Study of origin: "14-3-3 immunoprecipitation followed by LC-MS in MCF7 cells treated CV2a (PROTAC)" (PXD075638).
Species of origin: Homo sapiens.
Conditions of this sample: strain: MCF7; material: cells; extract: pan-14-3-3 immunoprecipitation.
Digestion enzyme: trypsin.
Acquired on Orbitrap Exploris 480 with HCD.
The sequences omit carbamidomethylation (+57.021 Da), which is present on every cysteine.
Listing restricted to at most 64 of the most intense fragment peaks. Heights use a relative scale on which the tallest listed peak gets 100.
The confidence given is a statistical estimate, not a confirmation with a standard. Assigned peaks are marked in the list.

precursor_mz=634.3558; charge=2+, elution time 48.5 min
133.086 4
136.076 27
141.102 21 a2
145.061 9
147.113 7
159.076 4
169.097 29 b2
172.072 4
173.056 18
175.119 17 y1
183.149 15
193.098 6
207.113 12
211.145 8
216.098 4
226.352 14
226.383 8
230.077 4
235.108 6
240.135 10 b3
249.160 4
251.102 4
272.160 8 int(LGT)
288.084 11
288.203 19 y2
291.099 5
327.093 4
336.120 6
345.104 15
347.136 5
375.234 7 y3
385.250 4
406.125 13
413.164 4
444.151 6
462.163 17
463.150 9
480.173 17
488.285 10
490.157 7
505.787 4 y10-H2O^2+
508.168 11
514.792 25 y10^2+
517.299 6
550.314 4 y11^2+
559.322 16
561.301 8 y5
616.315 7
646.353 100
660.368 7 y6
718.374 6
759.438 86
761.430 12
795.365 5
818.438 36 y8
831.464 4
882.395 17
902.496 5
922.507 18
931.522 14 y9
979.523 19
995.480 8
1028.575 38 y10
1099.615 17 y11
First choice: APAPLGTVADSLR
How sure: 0.99
Molecular formula: C55H94N16O18
Share of listed intensity explained: 30%
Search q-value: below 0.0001
Neutral mass: 1266.697 Da
Order not shown by the fragments: A1-P2, G6-T7, A9-D10